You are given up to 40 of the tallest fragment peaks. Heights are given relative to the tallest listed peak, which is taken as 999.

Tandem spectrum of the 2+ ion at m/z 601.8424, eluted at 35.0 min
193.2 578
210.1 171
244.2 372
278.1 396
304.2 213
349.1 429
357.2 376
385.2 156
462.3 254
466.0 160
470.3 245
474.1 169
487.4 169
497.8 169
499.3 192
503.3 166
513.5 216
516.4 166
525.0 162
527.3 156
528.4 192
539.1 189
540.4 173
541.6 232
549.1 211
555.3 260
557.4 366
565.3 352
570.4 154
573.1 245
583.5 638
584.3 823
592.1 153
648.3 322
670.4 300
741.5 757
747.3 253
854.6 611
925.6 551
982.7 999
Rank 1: (cam)-YGALADVVLPK (0.80); else something unlisted (0.20)
Assignments:
| m/z | ion |
|---|---|
| 193.2 | a1 |
| 244.2 | y2 |
| 278.1 | b2 |
| 349.1 | b3 |
| 357.2 | y3 |
| 462.3 | b4 |
| 555.3 | y5 |
| 648.3 | b6 |
| 670.4 | y6 |
| 741.5 | y7 |
| 747.3 | b7 |
| 854.6 | y8 |
| 925.6 | y9 |
| 982.7 | y10 |

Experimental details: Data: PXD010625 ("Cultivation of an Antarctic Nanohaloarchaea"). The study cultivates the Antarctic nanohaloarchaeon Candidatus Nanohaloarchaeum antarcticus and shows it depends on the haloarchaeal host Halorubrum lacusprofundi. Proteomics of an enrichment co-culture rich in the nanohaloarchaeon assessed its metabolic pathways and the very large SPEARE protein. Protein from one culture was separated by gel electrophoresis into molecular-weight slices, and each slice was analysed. The sample: run type: fraction series; organism: Candidatus Nanohaloarchaeum antarcticus with Halorubrum lacusprofundi (enrichment co-culture); material: cells (whole cell protein extract); extract: SDS-PAGE gel slice, in-gel trypsin digest; fraction: gel slice 175-315 kDa. Proteolysis was carried out with trypsin. Acquisition was done on Orbitrap Fusion Lumos. Expect fragment mass errors of up to 0.5 m/z.